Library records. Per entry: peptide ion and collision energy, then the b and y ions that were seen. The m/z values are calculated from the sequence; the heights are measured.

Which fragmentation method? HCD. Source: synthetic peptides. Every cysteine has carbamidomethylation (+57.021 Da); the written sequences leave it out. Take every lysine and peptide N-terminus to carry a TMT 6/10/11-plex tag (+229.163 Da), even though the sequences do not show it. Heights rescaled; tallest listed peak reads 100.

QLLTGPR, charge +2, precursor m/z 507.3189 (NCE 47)
175.119	30	y1
272.172	11	y2
329.193	15	y3
358.229	100	b1
430.241	11	y4
471.313	81	b2
543.325	8	y5
584.397	31	b3
656.409	13	y6
685.445	12	b4
742.466	9	b5

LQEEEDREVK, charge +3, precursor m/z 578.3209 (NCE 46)
343.254	61	b1
376.276	100	y1
380.748	49	y4++
438.261	21	y5++
471.313	61	b2
475.344	55	y2
502.782	13	y6++
565.288	12	b7++
567.304	9	y7++
600.355	54	b3
604.387	50	y3
629.809	6	b8++
695.854	4	y9++
729.398	41	b4
858.441	23	b5
973.468	24	b6

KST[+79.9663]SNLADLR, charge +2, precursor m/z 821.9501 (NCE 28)
175.119	10	y1
288.203	100	y2
403.230	4	y3
474.267	3	y4
585.320	2	b6++
587.351	3	y5
587.428	6	b1
674.460	2	b2
678.352	4	b8++
701.394	2	y6
734.894	2	b9++
788.426	23	y7
1240.670	5	b7
1355.697	32	b8
1468.781	3	b9

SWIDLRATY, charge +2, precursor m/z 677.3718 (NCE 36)
182.081	5	y1
283.129	4	y2
317.202	11	b1
500.793	10	b6++
503.282	14	b2
510.267	2	y4
536.311	2	b7++
586.835	3	b8++
616.366	12	b3
623.351	100	y5
731.393	100	b4
738.378	4	y6
844.477	7	b5
851.462	4	y7
1037.542	7	y8

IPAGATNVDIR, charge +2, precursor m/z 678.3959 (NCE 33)
175.119	10	y1
288.203	100	y2
343.254	66	b1
403.230	1	y3
507.272	2	y10++
511.344	2	b3
568.366	1	b4
639.403	2	b5
845.448	2	y8
854.493	1	b7
916.485	1	y9
1013.537	29	y10
1068.589	10	b9

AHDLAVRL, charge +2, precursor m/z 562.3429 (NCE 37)
132.102	6	y1
288.203	8	y2
301.207	30	b1
333.692	42	b4++
369.211	55	b5++
412.243	7	y7++
418.745	6	b6++
438.266	13	b2
458.309	37	y4
496.796	24	b7++
553.293	100	b3
571.393	84	y5
666.377	21	b4
686.420	17	y6
737.414	36	b5
823.478	20	y7
836.483	13	b6

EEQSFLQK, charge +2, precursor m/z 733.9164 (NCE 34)
359.213	78	b1
376.276	100	y1
488.255	82	b2
504.334	75	y2
616.314	57	b3
617.418	55	y3
703.346	54	b4
764.487	42	y4
850.414	66	b5
851.519	56	y5
963.498	64	b6
979.577	40	y6
1091.557	47	b7
1108.620	46	y7

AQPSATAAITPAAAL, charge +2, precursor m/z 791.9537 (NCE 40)
132.102	8	y1
203.139	7	y2
301.207	32	b1
429.266	84	b2
442.266	15	y5
613.351	15	b4
656.398	6	y7
684.388	27	b5
785.435	39	b6
856.473	58	b7
899.520	13	y10
927.510	100	b8
1040.594	25	b9
1141.641	9	b10

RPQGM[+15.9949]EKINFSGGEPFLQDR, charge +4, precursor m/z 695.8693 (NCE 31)
175.119	50	y1
388.208	50	y6++
588.327	17	b11+++
669.356	100	b14+++
678.357	17	y5
750.730	17	b16+++
775.410	100	y6
869.453	33	b19+++
1003.530	33	b14++
1018.495	17	y9
1105.527	17	y10

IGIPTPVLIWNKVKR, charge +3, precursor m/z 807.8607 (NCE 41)
175.119	46	y1
343.254	30	b1
400.276	100	b2
494.855	2	y4++
513.360	76	b3
532.377	4	y2
631.445	4	y3
644.916	6	y6++
701.458	3	y7++
711.460	16	b5
758.000	3	y8++
856.061	15	y10++
906.585	4	y11++
907.581	6	b7
955.111	16	y12++
1020.665	2	b8
1040.164	2	y14++
1102.746	5	y5
1133.750	7	b9
1288.825	7	y6
1401.909	3	y7
1514.994	3	y8

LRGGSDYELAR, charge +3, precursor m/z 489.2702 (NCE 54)
175.119	95	y1
246.156	21	y2
250.181	10	b2++
278.692	2	b3++
307.203	4	b4++
343.254	23	b1
350.719	6	b5++
359.240	27	y3
408.232	100	b6++
488.283	9	y4
489.764	2	b7++
499.355	1	b2
651.346	8	y5
700.430	2	b5
815.457	11	b6
967.448	2	y9

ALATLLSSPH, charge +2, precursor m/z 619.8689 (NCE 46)
156.077	100	y1
253.130	21	y2
301.207	20	b1
414.291	19	b2
485.328	24	b3
586.376	37	b4
699.460	20	b5
812.544	4	b6
899.576	2	b7

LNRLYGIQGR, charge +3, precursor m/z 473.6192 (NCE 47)
175.119	100	y1
232.140	25	y2
307.203	34	b3++
343.254	90	b1
360.199	31	y3
363.745	8	b4++
445.276	18	b5++
457.297	54	b2
473.787	53	b6++
530.305	80	y5
622.869	6	b9++
693.368	66	y6
806.452	24	y7
946.567	8	b6